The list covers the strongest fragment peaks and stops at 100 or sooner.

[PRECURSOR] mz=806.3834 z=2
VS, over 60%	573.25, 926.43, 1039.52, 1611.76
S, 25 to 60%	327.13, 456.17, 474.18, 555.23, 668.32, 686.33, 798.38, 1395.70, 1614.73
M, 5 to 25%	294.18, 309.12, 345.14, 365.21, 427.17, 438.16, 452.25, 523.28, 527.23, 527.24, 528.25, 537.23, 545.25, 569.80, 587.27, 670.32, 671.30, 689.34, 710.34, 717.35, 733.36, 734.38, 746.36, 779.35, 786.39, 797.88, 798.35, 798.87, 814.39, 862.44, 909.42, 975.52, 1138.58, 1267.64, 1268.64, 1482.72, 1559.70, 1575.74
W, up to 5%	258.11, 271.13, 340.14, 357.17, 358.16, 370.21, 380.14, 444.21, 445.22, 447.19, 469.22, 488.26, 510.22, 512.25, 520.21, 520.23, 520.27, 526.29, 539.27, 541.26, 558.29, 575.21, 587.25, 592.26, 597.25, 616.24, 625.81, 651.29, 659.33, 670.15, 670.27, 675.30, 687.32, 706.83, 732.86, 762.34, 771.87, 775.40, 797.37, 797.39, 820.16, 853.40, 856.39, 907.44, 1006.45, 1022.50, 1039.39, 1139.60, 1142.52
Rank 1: ESQEVLQQM(ox)ASAFK 0.99
Elemental formula: C68H110N18O25S | Calculated mass: 1610.7610 Da | Mass error: -5.4 ppm | Explained intensity: 76% | Bond coverage: 12 of 13 | Protein match: Tetratricopeptide repeat protein (Amuc_0543, B2UP11) | Protein positions: 57-70 | Observed mass: 1610.752 Da | Residues whose order the peaks leave open: F13-K14
Assigned peaks:
mz,ion
1611.76,parent
1039.52,y9
573.25,b5
926.43,y8
798.38,y7
474.18,b4
555.23,b5-H2O
456.17,b4-H2O
686.33,b6
1395.70,y12
668.32,b6-H2O
327.13,b3-H2O
545.25,a5
814.39,b7
523.28,y5
365.21,y3
452.25,y4
689.34,y12-H2O 2+
670.32,y6
1268.64,y11 isotope
1267.64,y11
797.88,parent-NH3 2+
734.38,y7-CH4SO
1138.58,y10
294.18,y2
733.36,y13-NH3 2+
975.52,y9-CH4SO
862.44,y8-CH4SO
909.42,y8-NH3
569.80,y10 2+
1482.72,y13
345.14,b3
357.17,int(QEV)
797.39,parent-H2O 2+
258.11,int(QE)
520.27,y9 2+
444.21,int(SQEV)
625.81,y11-NH3 2+
1022.50,y9-NH3
488.26,y9-CH4SO 2+
732.86,y13-H2O 2+
1142.52,b10-H2O
797.37,b7-NH3

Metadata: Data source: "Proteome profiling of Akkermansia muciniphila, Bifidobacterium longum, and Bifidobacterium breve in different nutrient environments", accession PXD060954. Source organism: Akkermansia muciniphila ATCC BAA-835. Conditions of this sample: strain: ATCC BAA-835; treatment: monoculture; medium: BHI base medium; material: cell pellet; time: 24 h. The enzyme used for digestion was trypsin. Instrument used: timsTOF Pro.